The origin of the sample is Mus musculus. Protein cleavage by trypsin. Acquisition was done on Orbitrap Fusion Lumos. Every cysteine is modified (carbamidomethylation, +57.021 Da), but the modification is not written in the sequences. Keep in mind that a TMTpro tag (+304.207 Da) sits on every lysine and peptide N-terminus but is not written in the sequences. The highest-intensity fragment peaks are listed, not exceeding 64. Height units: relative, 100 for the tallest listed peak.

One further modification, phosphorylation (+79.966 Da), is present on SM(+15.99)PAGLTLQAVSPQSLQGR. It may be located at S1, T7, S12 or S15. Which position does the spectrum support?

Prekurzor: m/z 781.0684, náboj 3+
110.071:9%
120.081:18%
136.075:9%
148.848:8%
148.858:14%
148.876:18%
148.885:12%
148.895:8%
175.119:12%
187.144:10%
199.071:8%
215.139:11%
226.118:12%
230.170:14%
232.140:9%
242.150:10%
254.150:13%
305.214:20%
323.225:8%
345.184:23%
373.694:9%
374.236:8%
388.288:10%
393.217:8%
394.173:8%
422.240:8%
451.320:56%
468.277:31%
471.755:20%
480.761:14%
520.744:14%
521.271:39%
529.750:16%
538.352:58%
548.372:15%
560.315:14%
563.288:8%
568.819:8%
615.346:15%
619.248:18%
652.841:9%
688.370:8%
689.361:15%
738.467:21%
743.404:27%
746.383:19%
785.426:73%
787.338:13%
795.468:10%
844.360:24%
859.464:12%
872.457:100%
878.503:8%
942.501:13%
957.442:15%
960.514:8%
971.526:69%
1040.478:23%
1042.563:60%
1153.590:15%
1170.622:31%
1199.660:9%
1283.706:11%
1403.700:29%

S(+79.97)M(+15.99)PAGLTLQAVSPQSLQGR, modified at S1. b2 at 619.248, b5 at 844.360 and b6 at 957.442 can be matched with the modification on S1, but not with it on T7. The fragment evidence, y8 at 872.457, y9 at 971.526 and y10 at 1042.563, agrees with S1 but not with S12. Ion(s) y7 at 785.426, y8 at 872.457 and y9 at 971.526: match for S1, no match for S15.

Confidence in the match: almost certain, 99%
Interpreted peaks: 175.119 = y1; 187.144 = LT-28 internal; 215.139 = LT internal; 226.118 = PQ internal; 232.140 = y2; 242.150 = LQ internal; 305.214 = intact tag; 393.217 = y7(2+); 521.271 = b2-98; 560.315 = y5; 619.248 = b2; 688.370 = y6; 689.361 = b4-98; 746.383 = b5-98; 785.426 = y7; 787.338 = b4; 844.360 = b5; 859.464 = b6-98; 872.457 = y8; 957.442 = b6; 960.514 = b7-98; 971.526 = y9; 1040.478 = b7-18; 1042.563 = y10; 1153.590 = y11-17; 1170.622 = y11; 1283.706 = y12